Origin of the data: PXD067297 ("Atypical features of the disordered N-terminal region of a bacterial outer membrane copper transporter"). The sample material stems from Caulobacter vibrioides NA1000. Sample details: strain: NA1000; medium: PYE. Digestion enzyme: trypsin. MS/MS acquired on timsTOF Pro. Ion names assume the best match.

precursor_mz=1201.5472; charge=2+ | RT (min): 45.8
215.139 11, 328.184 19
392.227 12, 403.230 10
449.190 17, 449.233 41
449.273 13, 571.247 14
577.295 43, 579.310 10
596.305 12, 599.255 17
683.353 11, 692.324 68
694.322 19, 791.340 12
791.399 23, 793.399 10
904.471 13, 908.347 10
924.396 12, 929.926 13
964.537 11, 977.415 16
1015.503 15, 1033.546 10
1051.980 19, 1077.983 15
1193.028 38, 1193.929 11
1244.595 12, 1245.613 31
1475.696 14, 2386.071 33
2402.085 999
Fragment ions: 215.139 [b2]; 449.233 [b4]; 577.295 [y6]; 596.305 [b5]; 683.353 [b6]; 692.324 [y7]; 791.399 [y8]; 904.471 [y9]; 977.415 [y19^2]; 1015.503 [y10-NH3]; 1193.028 [precursor-NH3^2]; 1244.595 [y12]; 2402.085 [precursor]
Possible peptides: {"ITSFFSMDGGDPDQIVDQGTGSK": "very likely, 90%"}
Mods: none
Calculated monoisotopic mass: 2401.0744 Da
Explained intensity: 80%
Cleavages seen: 9 of 22
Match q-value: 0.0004
From protein: Aminoacyl-histidine dipeptidase (CCNA_03127, A0A0H3CE08)
Observed mass: 2401.080 Da